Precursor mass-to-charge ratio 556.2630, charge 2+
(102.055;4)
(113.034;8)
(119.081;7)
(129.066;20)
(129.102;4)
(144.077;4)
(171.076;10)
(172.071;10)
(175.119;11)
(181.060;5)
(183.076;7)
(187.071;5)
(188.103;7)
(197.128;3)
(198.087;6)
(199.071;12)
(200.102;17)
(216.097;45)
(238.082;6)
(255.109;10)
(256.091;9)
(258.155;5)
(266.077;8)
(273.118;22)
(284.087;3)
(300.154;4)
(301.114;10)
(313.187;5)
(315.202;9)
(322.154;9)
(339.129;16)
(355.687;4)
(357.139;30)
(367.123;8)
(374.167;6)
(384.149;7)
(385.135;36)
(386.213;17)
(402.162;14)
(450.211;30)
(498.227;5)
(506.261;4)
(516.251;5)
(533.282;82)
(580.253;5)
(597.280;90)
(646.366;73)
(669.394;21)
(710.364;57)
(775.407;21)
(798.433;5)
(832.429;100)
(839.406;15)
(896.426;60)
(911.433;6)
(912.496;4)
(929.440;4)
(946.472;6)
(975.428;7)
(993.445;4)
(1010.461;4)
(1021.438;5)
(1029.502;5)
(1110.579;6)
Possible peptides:
1) TNGEIFQM[Oxidation]R, 99%
Calculated mass: 1110.5128 Da
Intensity explained: 77%
Bonds covered: 8 of 8
Stretches of unproven order: none
Annotated peaks: {"y1 +R": 175.119, "y2 +M[Oxidation]": 322.154, "y3 +Q": 450.211, "y4 +F": 597.280, "y5 +I": 710.364, "y5++": 355.687, "y6 +E": 839.406, "y7 +G": 896.426, "y8 +N": 1010.461, "b2 +TN": 216.097, "b3 +G": 273.118, "b4 +E": 402.162, "y2-CH4SO": 258.155, "y3-CH4SO": 386.213, "y4-CH4SO": 533.282, "y4-NH3": 580.253, "y5-CH4SO": 646.366, "y6-CH4SO": 775.407, "y7-CH4SO": 832.429, "y8-CH4SO": 946.472, "y8-NH3": 993.445, "b2-H2O": 198.087, "b2-NH3": 199.071, "b3-H2O": 255.109, "b3-NH3": 256.091, "b4-H2O": 384.149, "b4-NH3": 385.135, "a2": 188.103, "a4": 374.167, "int. NG-CO": 144.077, "int. NG": 172.071, "int. GE": 187.071, "int. GEI": 300.154, "int. NGE": 301.114, "immonium E": 102.055}

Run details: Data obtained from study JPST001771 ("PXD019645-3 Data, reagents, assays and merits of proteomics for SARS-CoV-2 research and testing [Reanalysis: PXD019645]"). Digest: trypsin. MS/MS acquired on Orbitrap Fusion Lumos.